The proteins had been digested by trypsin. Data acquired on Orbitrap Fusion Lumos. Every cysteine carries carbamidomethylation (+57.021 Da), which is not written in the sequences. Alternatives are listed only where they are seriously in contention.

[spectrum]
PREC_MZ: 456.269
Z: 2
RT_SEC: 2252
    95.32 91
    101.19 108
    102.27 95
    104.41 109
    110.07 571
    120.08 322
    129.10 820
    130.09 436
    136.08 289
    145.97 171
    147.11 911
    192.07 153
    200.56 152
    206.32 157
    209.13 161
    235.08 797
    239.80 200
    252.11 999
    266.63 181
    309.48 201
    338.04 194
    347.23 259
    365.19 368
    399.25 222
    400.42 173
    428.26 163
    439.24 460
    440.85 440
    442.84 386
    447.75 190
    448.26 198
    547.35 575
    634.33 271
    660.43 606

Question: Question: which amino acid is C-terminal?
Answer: That is lysine (K).

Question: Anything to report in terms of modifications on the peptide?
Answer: No modifications to list.

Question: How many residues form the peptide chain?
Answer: 8 residues long.

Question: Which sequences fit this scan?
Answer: NHISISIK
Conf.: secure

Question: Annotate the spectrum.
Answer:
| m/z | ion |
|---|---|
| 110.07 | H immonium |
| 129.10 | y1-18 |
| 130.09 | y1-17 |
| 147.11 | y1 |
| 235.08 | b2-17 |
| 252.11 | b2 |
| 347.23 | y3 |
| 365.19 | b3 |
| 399.25 | y7^2 |
| 447.75 | precursor-17^2 |
| 448.26 | precursor-17^2 iso1 |
| 547.35 | y5 |
| 634.33 | b6-18 |
| 660.43 | y6 |

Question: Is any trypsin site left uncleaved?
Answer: It has none.